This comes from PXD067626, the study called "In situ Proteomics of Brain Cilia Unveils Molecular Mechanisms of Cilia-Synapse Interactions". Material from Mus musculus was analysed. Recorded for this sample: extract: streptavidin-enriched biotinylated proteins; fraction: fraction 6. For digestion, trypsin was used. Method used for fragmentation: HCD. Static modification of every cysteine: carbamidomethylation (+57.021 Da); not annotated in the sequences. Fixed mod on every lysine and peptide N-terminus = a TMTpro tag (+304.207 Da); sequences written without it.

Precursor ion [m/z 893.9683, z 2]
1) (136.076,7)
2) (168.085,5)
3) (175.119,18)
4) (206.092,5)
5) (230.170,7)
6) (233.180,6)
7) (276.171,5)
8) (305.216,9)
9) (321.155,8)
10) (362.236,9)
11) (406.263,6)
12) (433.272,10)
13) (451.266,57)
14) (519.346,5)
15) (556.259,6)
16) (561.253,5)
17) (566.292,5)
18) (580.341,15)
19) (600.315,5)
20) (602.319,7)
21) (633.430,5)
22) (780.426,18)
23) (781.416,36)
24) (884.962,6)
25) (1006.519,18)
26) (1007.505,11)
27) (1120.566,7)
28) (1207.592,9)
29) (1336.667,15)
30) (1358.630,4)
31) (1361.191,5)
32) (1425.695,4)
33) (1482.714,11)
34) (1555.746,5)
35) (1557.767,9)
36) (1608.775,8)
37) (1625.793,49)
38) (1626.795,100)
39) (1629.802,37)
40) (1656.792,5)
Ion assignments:
- imm(Y), 136.076
- y1, 175.119
- cleaved tag, 305.216
- y2-NH3, 321.155
- b1, 362.236
- b2, 433.272
- y3, 451.266
- PETLD internal, 556.259
- y4, 566.292
- b3, 580.341
- y6, 780.426
- b5, 781.416
- parent-H2O²⁺, 884.962
- y8, 1006.519
- b7, 1007.505
- y9, 1120.566
- y10, 1207.592
- b10, 1336.667
- y12, 1425.695
Top hit: GAFSNPETLDLYR - 0.99
Modifications: only the fixed ones; Molecular formula: C74[13C]7H124N18[15N]2O25; Precursor mass error: -0.1 ppm; Explained intensity: 48%; Backbone bonds with an ion: 9 of 12; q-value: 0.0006; From protein: Acetoacetyl-CoA synthetase (Aacs, Q9D2R0); Position in protein: 652-664; Stretches of unproven order: P6-E7, T8-L9, L11-Y12